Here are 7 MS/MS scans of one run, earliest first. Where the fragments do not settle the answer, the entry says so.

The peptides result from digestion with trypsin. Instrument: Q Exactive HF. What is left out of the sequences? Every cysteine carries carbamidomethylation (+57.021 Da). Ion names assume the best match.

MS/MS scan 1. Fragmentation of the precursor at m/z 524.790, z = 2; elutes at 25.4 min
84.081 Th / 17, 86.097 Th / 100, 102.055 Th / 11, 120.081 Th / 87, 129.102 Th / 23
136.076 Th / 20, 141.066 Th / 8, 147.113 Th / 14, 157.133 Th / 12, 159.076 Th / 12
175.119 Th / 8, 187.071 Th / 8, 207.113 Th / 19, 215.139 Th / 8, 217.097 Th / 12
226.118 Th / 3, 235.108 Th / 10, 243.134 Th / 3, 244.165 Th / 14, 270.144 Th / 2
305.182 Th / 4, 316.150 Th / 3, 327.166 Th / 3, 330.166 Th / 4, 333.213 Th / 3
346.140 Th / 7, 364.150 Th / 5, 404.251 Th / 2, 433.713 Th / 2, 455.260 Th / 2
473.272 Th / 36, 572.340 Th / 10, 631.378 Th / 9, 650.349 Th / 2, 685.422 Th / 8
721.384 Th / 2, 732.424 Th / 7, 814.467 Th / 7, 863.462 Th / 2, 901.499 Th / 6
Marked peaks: 147.11 is y1 | 333.21 is y3 | 404.25 is y4 | 631.38 is y7 | 732.42 is y8 | 316.15 is b3 | 129.10 is y1-H2O | 330.17 is int DLT | 84.08 is K-NH3 immonium | 86.10 is L/I immonium
Putative peptide: SDLTGAVASVK via the M+1 peak
Chance of being right: 80%
Other possibilities: none in contention
Observed mass: 1047.565 Da (M+1 peak)

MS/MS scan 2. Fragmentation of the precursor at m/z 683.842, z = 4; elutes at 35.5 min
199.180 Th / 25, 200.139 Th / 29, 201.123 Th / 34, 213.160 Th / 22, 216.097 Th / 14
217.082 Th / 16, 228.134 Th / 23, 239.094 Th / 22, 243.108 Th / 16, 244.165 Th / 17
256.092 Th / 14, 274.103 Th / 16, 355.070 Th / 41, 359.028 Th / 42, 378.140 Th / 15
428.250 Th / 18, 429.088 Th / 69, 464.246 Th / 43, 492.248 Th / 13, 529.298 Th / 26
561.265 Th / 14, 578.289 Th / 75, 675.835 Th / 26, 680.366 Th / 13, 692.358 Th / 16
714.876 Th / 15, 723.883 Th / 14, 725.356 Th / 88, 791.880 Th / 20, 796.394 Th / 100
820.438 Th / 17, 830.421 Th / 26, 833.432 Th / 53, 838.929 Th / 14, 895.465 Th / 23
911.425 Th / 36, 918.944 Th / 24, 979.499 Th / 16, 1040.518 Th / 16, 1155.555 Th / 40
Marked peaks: 464.25 is y4 | 578.29 is y5 | 725.36 is y6 | 796.39 is y7 | 895.47 is y8 | 200.14 is b2 | 428.25 is b4 | 680.37 is b12^2 | 723.88 is b13^2 | 838.93 is b15^2 | 918.94 is b16^2 | 561.27 is y5-NH3 | 714.88 is b13-H2O^2 | 830.42 is b15-NH3^2 | 216.10 is int NT | 217.08 is int SE | 228.13 is int LN
Putative peptide: AKVENYKELGLNSETCVAFNTTSR via the M+1 peak
Chance of being right: 90%
Other possibilities: none in contention
Chemical formula: C116H187N33O41S
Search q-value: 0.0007
Observed mass: 2731.339 Da (M+1 peak)

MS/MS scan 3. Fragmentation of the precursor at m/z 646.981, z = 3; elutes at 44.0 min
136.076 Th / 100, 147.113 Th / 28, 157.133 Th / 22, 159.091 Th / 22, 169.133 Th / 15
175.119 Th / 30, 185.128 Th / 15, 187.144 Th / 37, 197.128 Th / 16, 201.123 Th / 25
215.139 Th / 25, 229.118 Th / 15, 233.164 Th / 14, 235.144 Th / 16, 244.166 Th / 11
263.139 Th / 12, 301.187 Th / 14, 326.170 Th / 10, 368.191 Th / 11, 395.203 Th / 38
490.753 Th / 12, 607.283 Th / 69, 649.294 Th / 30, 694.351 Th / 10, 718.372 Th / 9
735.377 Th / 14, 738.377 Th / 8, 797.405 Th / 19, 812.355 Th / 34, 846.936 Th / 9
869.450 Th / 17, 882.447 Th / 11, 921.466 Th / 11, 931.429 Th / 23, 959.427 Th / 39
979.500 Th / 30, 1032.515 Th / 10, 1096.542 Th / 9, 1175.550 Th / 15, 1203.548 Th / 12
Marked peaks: 175.12 is y1 | 395.20 is y3 | 607.28 is y5 | 735.38 is y6 | 368.19 is y6^2 | 882.45 is y7 | 979.50 is y8 | 649.29 is b5 | 812.36 is b6 | 959.43 is b7 | 1203.55 is b9 | 931.43 is a7 | 1175.55 is a9 | 136.08 is Y immonium
Putative peptide: SREFEYFPFKPDGYR via the M+1 peak
Chance of being right: 99%
Other possibilities: none in contention
Chemical formula: C92H124N22O25
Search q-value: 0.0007
Observed mass: 1937.921 Da (M+1 peak)

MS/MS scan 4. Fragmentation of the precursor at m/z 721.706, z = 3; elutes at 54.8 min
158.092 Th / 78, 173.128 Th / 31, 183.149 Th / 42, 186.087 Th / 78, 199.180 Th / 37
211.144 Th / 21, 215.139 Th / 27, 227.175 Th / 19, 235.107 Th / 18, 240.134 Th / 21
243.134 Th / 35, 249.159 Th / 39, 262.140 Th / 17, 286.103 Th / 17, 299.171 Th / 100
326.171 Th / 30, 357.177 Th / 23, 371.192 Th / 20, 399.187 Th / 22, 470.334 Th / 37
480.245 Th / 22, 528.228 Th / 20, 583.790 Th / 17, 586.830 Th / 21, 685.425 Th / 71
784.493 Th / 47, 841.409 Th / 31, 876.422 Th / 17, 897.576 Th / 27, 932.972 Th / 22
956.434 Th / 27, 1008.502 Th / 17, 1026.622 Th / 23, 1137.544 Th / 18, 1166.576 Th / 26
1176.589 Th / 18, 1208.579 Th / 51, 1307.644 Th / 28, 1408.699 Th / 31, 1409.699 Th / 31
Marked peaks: 262.14 is y2 | 480.25 is y4 | 1008.50 is y9 | 1137.54 is y10 | 1208.58 is y11 | 1307.64 is y12 | 1408.70 is y13 | 186.09 is b2 | 299.17 is b3 | 158.09 is a2 | 357.18 is int LEN | 1409.70 is y13+i
Putative peptide: NALLENVTVAEDGKIDFADK via the M+1 peak
Chance of being right: 55%
Other possibilities: NALLEN[+0.9840]VTVAEDGKIDFADK (confidence 35%)
The 1 Da shift has two readings: isotope or deamidation.
Observed mass: 2162.096 Da (M+1 peak)

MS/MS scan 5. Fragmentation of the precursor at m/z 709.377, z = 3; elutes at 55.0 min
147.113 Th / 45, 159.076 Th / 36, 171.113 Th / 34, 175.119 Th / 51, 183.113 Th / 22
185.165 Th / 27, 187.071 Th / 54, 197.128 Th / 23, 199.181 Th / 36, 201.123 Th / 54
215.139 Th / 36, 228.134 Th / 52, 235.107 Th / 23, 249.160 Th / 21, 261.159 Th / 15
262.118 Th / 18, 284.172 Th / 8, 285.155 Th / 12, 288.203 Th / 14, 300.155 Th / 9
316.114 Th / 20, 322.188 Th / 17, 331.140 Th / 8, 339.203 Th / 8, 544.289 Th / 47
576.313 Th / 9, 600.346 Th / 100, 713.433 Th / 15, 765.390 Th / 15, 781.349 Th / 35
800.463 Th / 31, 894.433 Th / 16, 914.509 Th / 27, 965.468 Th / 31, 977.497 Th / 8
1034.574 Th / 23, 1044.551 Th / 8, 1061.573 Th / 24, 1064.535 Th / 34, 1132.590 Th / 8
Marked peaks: 175.12 is y1 | 600.35 is y6 | 713.43 is y7 | 800.46 is y8 | 914.51 is y9 | 1061.57 is y10 | 322.19 is b3 | 781.35 is b7 | 894.43 is b8 | 965.47 is b9 | 1064.54 is b10 | 1044.55 is y10-NH3 | 228.13 is int GVA
Putative peptide: AHLTDENLAVFNSLPTGVAR via the M+1 peak
Chance of being right: 99%
Other possibilities: none in contention
Chemical formula: C93H149N27O30
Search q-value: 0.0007
Observed mass: 2125.109 Da (M+1 peak)

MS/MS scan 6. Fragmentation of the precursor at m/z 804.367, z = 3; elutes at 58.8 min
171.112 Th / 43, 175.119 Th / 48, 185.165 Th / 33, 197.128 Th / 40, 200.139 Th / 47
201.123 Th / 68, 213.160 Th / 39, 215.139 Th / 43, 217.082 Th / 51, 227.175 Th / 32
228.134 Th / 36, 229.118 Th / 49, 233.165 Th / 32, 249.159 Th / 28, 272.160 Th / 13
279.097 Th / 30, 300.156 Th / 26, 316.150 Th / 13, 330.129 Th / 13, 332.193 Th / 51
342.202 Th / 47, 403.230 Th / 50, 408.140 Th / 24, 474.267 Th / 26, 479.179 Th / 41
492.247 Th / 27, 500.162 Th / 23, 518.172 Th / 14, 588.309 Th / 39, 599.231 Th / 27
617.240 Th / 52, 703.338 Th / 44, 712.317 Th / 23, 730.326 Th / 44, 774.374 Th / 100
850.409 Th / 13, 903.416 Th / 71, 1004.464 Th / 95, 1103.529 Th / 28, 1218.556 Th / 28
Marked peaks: 332.19 is y3 | 403.23 is y4 | 474.27 is y5 | 588.31 is y6 | 703.34 is y7 | 774.37 is y8 | 903.42 is y9 | 1004.46 is y10 | 1103.53 is y11 | 1218.56 is y12 | 217.08 is b2 | 518.17 is b5 | 617.24 is b6 | 730.33 is b7 | 500.16 is b5-H2O | 599.23 is b6-H2O | 712.32 is b7-H2O | 171.11 is int VA | 185.17 is int VI-CO | 201.12 is int VT | 213.16 is int VI | 279.10 is int YD | 300.16 is int VAE | 316.15 is int DVT | 330.13 is int DDV | 408.14 is int EYD | 479.18 is int AEYD
Putative peptide: TDADDVIVAEYDVTEADNAAGQK via the M+1 peak
Chance of being right: 99%
Other possibilities: none in contention
Chemical formula: C100H156N26O43
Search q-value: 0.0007
Observed mass: 2410.079 Da (M+1 peak)

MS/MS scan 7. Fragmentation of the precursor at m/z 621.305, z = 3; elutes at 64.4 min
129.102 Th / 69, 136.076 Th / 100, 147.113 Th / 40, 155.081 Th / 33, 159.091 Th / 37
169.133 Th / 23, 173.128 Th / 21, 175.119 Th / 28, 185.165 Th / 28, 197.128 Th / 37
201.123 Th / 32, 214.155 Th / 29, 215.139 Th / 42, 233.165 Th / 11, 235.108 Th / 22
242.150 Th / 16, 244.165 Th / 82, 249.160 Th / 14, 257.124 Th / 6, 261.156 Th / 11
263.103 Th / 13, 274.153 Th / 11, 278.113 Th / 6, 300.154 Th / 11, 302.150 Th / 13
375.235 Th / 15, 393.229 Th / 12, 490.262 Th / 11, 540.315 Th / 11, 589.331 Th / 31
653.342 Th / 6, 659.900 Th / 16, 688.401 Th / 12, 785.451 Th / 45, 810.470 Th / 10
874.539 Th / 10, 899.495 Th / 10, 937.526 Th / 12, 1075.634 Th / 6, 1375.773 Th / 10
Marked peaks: 175.12 is y1 | 375.24 is y3 | 490.26 is y4 | 589.33 is y5 | 688.40 is y6 | 785.45 is y7 | 393.23 is y7^2 | 899.50 is y8 | 257.12 is b3 | 136.08 is Y immonium | 159.09 is W immonium
Putative peptide: AANCPWVYNPVVDLSR via the M+1 peak
Chance of being right: 90%
Other possibilities: AAN[+0.9840]CPWVYNPVVDLSR (confidence 5%)
The 1 Da shift has two readings: isotope or deamidation.
Chemical formula: C83H125N23O24S
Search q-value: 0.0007
Observed mass: 1860.893 Da (M+1 peak)